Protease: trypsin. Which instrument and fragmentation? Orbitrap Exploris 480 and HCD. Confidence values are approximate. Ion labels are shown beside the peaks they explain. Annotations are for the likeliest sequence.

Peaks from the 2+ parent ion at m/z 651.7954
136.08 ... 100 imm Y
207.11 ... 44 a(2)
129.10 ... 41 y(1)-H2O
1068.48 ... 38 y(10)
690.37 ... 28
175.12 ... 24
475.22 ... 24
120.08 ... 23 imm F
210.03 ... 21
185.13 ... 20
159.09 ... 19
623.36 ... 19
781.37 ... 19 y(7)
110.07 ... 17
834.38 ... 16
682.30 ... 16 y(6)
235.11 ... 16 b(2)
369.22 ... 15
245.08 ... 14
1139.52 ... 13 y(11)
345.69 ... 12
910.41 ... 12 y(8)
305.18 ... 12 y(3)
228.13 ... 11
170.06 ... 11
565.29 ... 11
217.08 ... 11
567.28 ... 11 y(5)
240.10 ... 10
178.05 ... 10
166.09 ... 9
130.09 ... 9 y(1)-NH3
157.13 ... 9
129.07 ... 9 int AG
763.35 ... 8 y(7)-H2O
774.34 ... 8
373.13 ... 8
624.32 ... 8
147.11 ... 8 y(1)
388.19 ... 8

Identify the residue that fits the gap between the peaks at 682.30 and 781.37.
Delta = 99.07; match: valine (V) (residue mass 99.07).

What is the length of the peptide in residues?
The peptide is 12 residues long.

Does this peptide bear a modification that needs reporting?
Modifications to report: none.

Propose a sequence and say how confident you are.
YAGTEVDFDGTK (99%)

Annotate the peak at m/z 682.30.
The peak at m/z 682.30 is y(6): the last 6 residues (DFDGTK), charge 1+.

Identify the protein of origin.
20 kDa chaperonin, chloroplastic (LOC100803033, C6TJG0, Glycine max), residues 128 to 139.

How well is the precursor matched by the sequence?
The expected m/z is 651.7961, making the error -1.0 ppm.